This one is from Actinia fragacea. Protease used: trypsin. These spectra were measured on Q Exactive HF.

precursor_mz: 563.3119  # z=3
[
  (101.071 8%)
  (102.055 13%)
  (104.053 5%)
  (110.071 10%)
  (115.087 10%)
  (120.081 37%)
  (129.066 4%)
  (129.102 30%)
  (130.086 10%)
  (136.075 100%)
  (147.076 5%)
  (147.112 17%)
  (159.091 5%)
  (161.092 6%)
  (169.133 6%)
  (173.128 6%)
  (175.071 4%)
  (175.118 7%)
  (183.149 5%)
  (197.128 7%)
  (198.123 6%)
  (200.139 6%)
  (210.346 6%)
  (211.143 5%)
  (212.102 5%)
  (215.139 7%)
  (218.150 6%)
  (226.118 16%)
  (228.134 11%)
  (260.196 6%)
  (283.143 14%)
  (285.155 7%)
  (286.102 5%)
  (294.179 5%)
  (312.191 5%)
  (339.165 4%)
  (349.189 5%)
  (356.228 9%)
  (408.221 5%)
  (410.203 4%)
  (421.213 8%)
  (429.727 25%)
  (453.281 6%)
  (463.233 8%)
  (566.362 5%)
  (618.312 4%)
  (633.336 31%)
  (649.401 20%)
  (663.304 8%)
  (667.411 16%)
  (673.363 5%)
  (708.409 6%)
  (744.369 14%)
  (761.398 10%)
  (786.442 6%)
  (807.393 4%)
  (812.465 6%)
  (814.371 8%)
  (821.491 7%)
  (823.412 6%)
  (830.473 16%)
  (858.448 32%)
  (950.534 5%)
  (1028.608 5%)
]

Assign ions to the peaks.
147.112 -> y1; 218.150 -> y2; 349.189 -> y3; 463.233 -> y4; 633.336 -> y6; 761.398 -> y7; 858.448 -> y8; 429.727 -> y8²⁺; 356.228 -> b3; 453.281 -> b4; 566.362 -> b5; 667.411 -> b6; 830.473 -> b7; 129.102 -> y1-H2O; 130.086 -> y1-NH3; 200.139 -> y2-H2O; 744.369 -> y7-NH3; 421.213 -> y8-NH3²⁺; 649.401 -> b6-H2O; 812.465 -> b7-H2O; 183.149 -> int(PL-CO); 197.128 -> int(LT-H2O); 198.123 -> int(PQ-CO); 211.143 -> int(PL); 212.102 -> int(NP); 215.139 -> int(LT); 226.118 -> int(PQ); 228.134 -> int(LN); 285.155 -> int(GLN); 294.179 -> int(PLT-H2O); 312.191 -> int(PLT); 101.071 -> Imm-Q; 104.053 -> Imm-M; 136.075 -> Imm-Y

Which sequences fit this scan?
1) KLNPLTYPQGLNMAK [99%]

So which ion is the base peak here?
The peak at m/z 136.075 is assigned to Imm-Y, which represents the immonium ion of tyrosine.

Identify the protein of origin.
Ras-related C3 botulinum toxin substrate 1 (LOC116303415, A0A6P8IPL5, Actinia tenebrosa), residues 133 to 147.

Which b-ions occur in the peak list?
b3, b4, b5, b6 and b7.

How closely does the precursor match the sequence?
Against the calculated m/z of 563.3115, the error is +0.7 ppm.